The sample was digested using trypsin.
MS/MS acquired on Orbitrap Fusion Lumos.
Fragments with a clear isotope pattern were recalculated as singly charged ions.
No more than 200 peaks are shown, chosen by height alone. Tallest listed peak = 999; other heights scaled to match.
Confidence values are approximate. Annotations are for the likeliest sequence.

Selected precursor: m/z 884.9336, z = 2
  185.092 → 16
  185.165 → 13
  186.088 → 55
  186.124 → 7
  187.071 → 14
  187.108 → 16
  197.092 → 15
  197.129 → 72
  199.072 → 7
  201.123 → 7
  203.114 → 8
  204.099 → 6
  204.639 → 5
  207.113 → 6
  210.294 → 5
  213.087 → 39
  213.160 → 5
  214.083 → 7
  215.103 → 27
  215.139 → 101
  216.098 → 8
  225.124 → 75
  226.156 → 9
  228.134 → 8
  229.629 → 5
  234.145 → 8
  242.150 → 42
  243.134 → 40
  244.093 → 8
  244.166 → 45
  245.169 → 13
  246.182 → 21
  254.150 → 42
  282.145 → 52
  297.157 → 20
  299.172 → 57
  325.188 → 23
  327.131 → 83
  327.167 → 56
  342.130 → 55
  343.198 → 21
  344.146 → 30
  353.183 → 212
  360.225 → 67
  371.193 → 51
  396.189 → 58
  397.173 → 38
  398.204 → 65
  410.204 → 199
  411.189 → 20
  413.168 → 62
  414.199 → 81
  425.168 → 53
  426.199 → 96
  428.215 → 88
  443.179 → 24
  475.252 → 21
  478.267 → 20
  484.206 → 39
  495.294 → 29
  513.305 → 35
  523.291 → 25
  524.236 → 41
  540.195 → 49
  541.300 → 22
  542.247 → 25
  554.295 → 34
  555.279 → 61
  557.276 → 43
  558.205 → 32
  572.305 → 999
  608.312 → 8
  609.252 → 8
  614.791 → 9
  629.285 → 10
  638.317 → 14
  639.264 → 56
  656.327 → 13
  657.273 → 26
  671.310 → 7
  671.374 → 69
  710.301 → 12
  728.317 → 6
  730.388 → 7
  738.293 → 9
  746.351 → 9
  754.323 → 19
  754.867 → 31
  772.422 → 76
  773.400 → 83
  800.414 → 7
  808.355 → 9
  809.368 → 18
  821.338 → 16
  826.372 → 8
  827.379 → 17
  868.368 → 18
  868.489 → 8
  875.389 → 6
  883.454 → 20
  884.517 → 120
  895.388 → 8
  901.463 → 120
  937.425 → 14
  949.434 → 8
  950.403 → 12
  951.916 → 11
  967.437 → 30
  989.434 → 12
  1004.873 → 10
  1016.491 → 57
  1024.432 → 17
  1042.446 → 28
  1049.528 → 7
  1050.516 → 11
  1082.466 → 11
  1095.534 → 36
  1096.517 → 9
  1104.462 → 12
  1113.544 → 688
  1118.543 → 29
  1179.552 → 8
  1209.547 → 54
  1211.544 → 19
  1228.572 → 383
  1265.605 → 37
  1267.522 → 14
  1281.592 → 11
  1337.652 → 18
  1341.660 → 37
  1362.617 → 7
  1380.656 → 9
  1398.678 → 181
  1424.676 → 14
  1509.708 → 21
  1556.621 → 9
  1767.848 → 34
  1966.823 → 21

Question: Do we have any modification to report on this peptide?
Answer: No modifications to list.

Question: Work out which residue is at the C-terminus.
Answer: Lysine (K)

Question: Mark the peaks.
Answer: 246.182 is y2 +VK; 360.225 is y3 +N; 475.252 is y4 +D; 572.305 is y5 +P; 671.374 is y6 +V; 772.422 is y7 +T; 901.463 is y8 +E; 1016.491 is y9 +D; 1113.544 is y10 +P; 557.276 is y10++; 1228.572 is y11 +D; 614.791 is y11++; 1341.660 is y12 +I; 1398.678 is y13 +G; 243.134 is b2 +EL; 371.193 is b3 +Q; 428.215 is b4 +G; 541.300 is b5 +I; 656.327 is b6 +D; 554.295 is y5-H2O; 555.279 is y5-NH3; 1095.534 is y10-H2O; 1096.517 is y10-NH3; 1211.544 is y11-NH3; 1380.656 is y13-H2O; 1509.708 is y14-NH3; 754.867 is y14-H2O++; 225.124 is b2-H2O; 353.183 is b3-H2O; 410.204 is b4-H2O; 411.189 is b4-NH3; 523.291 is b5-H2O; 638.317 is b6-H2O; 1179.552 is b11-H2O; 215.139 is a2; 343.198 is a3; 513.305 is a5; 185.092 is internal-DP-CO; 186.088 is internal-QG; 197.129 is internal-VP; 201.123 is internal-TV; 213.087 is internal-DP; 242.150 is internal-LQ; 299.172 is internal-LQG; 327.131 is internal-PDN; 342.130 is internal-PDE; 414.199 is internal-QGID; 426.199 is internal-VPDN; 443.179 is internal-PDET; 542.247 is internal-PDETV

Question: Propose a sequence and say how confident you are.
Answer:
1. ELQGIDPDETVPDNVK, probability 99%

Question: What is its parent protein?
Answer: DNA-directed RNA polymerase III subunit RPC1 (RPO31, P04051), residues 1038 to 1053.